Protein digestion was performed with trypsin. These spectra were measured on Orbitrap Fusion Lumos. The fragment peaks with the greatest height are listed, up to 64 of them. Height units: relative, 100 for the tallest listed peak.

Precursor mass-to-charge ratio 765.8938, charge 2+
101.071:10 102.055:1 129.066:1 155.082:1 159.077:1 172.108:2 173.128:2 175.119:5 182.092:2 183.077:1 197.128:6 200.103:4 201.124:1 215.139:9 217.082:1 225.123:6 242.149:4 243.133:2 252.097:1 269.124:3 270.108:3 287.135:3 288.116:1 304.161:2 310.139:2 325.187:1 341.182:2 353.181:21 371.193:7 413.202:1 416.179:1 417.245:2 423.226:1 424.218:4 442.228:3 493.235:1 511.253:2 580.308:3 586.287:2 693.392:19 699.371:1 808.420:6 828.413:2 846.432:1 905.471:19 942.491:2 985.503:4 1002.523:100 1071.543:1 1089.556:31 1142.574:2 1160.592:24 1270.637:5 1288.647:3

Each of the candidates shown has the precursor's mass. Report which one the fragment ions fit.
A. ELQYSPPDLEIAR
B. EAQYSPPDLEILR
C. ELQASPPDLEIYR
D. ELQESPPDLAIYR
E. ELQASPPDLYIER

ELQASPPDLYIER (E). Looking at matched b and y ions, we get 5 for A, 1 for B, 12 for C, 5 for D and 14 for E.

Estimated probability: 99%
Fragment matches:
- imm(Q), 101.071
- a(1), 102.055
- int. AS, 159.077
- int. QA-CO, 172.108
- y(1), 175.119
- int. QA, 200.103
- a(2), 215.139
- b(2)-H2O, 225.123
- int. LQ, 242.149
- b(2), 243.133
- y(2)-NH3, 287.135
- y(2), 304.161
- int. PPD, 310.139
- b(3)-H2O, 353.181
- b(3), 371.193
- y(3), 417.245
- int. PPDL, 423.226
- b(4)-H2O, 424.218
- b(4), 442.228
- b(5)-H2O, 511.253
- y(4), 580.308
- int. PPDLY, 586.287
- y(5), 693.392
- int. PPDLYI, 699.371
- y(6), 808.420
- y(7), 905.471
- y(8)-NH3, 985.503
- y(8), 1002.523
- y(9)-H2O, 1071.543
- y(9), 1089.556
- y(10)-H2O, 1142.574
- y(10), 1160.592
- y(11)-H2O, 1270.637
- y(11), 1288.647